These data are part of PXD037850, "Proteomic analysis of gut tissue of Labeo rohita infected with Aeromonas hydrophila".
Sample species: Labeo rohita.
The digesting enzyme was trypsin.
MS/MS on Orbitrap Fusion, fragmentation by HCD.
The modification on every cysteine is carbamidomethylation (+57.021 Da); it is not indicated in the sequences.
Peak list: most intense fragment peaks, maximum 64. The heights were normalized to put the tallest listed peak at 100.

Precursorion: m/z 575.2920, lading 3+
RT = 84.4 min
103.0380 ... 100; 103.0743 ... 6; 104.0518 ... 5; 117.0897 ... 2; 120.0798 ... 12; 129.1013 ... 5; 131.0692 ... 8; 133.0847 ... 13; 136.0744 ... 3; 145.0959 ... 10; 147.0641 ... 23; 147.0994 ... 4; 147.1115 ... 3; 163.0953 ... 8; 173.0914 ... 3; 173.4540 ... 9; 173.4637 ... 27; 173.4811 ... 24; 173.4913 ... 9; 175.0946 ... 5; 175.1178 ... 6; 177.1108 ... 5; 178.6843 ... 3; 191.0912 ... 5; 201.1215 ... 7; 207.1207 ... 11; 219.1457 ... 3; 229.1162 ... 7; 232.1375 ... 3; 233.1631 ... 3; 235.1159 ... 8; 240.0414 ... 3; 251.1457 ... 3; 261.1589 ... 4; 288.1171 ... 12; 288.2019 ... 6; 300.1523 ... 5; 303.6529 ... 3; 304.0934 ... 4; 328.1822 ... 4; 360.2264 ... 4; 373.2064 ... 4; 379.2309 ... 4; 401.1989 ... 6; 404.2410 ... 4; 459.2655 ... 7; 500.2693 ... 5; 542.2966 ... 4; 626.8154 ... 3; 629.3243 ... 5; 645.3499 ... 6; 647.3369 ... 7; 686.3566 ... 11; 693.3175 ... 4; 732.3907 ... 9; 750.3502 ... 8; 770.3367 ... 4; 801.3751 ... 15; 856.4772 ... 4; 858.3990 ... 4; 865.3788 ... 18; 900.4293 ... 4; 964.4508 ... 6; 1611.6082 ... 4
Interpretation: TADIVFLVDGSM(ox)NLGR, 0.99
Modifications: oxidation on M12; Molecular formula: C74H122N20O25S; Theoretical neutral mass: 1722.8611 Da; Mass error: -4.0 ppm; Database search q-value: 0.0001; Residues the ladder does not order: T1-A2, G10-S11, N13-L14
Fragment annotation:
  865.3788 y8+
  801.3751 y8-CH4SO+
  120.0798 immonium F
  288.1171 b3+
  686.3566 y7-CH4SO+
  145.0959 a2+
  750.3502 y7+
  647.3369 b6+
  459.2655 y4+
  175.1178 y1+
  401.1989 b4+
  964.4508 y9+
  104.0518 immonium M
  629.3243 b6-H2O+
  500.2693 b5+
  300.1523 int. ADI
  328.1822 int. DIV
  373.2064 a4+
  360.2264 int. IVF
  173.0914 b2+
  232.1375 y2+
  303.6529 y5++